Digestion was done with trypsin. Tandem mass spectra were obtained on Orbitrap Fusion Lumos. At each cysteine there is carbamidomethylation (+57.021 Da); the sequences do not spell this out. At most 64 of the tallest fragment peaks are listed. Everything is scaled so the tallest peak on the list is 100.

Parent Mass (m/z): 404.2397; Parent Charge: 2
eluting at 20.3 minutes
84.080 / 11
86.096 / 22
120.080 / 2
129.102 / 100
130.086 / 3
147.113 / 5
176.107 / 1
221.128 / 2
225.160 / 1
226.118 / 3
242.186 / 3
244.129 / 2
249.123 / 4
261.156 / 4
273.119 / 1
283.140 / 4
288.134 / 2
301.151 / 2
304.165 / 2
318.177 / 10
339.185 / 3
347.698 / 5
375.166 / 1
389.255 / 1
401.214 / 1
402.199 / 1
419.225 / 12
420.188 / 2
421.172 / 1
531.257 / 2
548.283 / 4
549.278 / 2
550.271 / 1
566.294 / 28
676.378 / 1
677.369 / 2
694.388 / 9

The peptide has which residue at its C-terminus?
Lysine (K)

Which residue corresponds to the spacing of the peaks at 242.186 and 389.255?
Delta = 147.069; match: phenylalanine (F) (residue mass 147.068).

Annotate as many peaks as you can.
129.102	y1-H2O+
566.294	y5+
86.096	immonium L/I
419.225	y4+
84.080	immonium K-NH3
318.177	y3+
694.388	y6+
347.698	y6++
147.113	y1+
261.156	y2+
249.123	int(FT)
548.283	y5-H2O+
130.086	y1-NH3+
242.186	b2+
339.185	y6-NH3++
221.128	int(FT-CO)
120.080	immonium F
244.129	y2-NH3+
301.151	y3-NH3+
420.188	int(FTGN)
389.255	b3+
273.119	int(TGN)
225.160	b2-NH3+
676.378	y6-H2O+
402.199	y4-NH3+
401.214	y4-H2O+

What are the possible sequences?
IKFTGNK
Estimated confidence: high